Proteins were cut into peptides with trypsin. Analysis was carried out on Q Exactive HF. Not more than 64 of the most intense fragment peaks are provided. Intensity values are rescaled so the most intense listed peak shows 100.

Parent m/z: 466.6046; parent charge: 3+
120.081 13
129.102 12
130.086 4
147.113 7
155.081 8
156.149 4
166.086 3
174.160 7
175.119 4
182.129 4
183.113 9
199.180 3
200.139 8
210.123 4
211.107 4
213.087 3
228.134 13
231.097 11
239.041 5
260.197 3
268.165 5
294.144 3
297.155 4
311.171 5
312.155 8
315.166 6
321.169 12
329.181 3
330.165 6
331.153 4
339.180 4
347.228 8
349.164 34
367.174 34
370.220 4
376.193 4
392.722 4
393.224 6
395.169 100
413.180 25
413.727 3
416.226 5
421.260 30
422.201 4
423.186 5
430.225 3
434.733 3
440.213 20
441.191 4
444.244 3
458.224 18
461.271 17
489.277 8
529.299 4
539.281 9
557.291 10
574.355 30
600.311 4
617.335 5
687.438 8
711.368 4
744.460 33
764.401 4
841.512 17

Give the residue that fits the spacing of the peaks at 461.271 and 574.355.
The distance between the peaks is 113.084, which fits the residue mass of leucine or isoleucine (L/I), 113.084.

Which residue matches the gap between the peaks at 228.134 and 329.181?
The difference is 101.047, which corresponds to threonine (T), residue mass 101.048.

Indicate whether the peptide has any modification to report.
No, none.

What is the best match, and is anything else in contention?
QVTEVPGIINSLK
Est. probability: 99%

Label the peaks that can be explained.
| m/z | ion |
|---|---|
| 147.113 | y1 |
| 260.197 | y2 |
| 347.228 | y3 |
| 461.271 | y4 |
| 574.355 | y5 |
| 687.438 | y6 |
| 744.460 | y7 |
| 841.512 | y8 |
| 421.260 | y8(2+) |
| 228.134 | b2 |
| 329.181 | b3 |
| 458.224 | b4 |
| 557.291 | b5 |
| 711.368 | b7 |
| 129.102 | y1-18 |
| 130.086 | y1-17 |
| 444.244 | y4-17 |
| 210.123 | b2-18 |
| 211.107 | b2-17 |
| 311.171 | b3-18 |
| 312.155 | b3-17 |
| 440.213 | b4-18 |
| 539.281 | b5-18 |
| 200.139 | a2 |
| 430.225 | a4 |
| 529.299 | a5 |
| 155.081 | internal-PG |
| 213.087 | internal-TE-18 |
| 231.097 | internal-TE |
| 268.165 | internal-PGI |
| 297.155 | internal-INS-18 |
| 315.166 | internal-INS |
| 330.165 | internal-VTE |

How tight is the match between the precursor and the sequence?
theoretical_mz=466.6048; error=-0.4 ppm.

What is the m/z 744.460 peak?
m/z 744.460 is identified as y7, representing the last 7 residues (GIINSLK), charge 1+.

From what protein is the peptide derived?
Acyltransferase (Nizo2260_2857, A0AB34XYC2, Lactiplantibacillus plantarum), residues 536 to 548 (not unique: other genes encoding it, 4).